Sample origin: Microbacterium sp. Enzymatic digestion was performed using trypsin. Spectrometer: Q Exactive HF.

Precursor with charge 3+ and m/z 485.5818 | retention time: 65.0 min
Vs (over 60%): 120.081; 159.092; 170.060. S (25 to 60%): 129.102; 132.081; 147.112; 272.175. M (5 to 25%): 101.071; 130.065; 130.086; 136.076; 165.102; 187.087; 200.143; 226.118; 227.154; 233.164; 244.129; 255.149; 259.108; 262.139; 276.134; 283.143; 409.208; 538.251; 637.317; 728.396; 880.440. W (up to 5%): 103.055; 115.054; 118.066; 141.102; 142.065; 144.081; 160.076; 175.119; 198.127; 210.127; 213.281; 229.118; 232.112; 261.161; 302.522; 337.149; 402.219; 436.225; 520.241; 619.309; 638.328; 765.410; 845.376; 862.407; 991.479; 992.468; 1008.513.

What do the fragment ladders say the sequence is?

Precursor at m/z 485.5818 and 3+, hence neutral mass 1453.724 Da.

y ladder as read from the C-terminus, with water plus a proton (19.018) as the base:
y1 147.112: +128.094 = K
y2 262.139: +115.027 = D
y3 409.208: +147.069 = F
y4 538.251: +129.043 = E
y5 637.317: +99.066 = V
y6 765.410: +128.093 = K
y7 880.440: +115.030 = D
Last y ion to MH+: 574.29 = residues left unassigned

That gives (574.29 Da)DKVEFDK; these steps do not settle the rest.

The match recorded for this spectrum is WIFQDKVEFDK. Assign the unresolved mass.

The gap of 574.29 is WIFQ, calculated 574.290.
Calculated mass 1453.724 Da; observed 1453.724 Da.

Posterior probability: 99%
Peak labels: 101.071: imm. Q, 120.081: imm. F, 129.102: y1-H2O, 130.086: y1-NH3, 147.112: y1, 159.092: imm. W, 229.118: internal-VE, 233.164: internal-IF-CO, 244.129: y2-H2O, 261.161: internal-IF, 262.139: y2, 272.175: a2, 276.134: internal-FQ, 409.208: y3, 520.241: y4-H2O, 538.251: y4, 619.309: y5-H2O, 637.317: y5, 765.410: y6, 880.440: y7, 991.479: y8-NH3